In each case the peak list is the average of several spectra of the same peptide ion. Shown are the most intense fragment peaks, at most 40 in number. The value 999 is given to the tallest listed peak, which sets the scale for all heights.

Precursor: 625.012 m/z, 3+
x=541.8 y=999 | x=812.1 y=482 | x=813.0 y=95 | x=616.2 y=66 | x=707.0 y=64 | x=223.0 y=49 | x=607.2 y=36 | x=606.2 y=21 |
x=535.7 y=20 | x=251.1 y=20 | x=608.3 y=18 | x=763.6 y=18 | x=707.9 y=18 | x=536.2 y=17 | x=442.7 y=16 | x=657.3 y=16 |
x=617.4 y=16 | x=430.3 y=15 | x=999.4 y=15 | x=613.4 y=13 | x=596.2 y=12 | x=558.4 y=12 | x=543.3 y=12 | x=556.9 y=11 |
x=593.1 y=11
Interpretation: SYPIYHIDNIVKPVSK
Probability correct: 0.99
Other contenders: n/a
Mods: none | Theoretical neutral mass: 1872.0145 Da | Backbone bonds with an ion: 4 of 15 | Protein: Phosphoenolpyruvate carboxykinase (ATP) (pckA, P22259) | Position in protein: 335-350 | Species: Escherichia coli | Order not fixed by the main ion series: S1-Y2, P3-I4, Y5-V11, P13-K16
Peaks accounted for: y14(3+) at 541.8; y14(2+) at 812.1; y12(2+) at 707.0; a2 at 223.0; b5-18 at 606.2; b2 at 251.1; y4 at 430.3; y5 at 558.4

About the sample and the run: The sample comes from Escherichia coli. MS2 fragmentation method: CID. Low-resolution MS/MS; allow 0.5 m/z on fragment masses.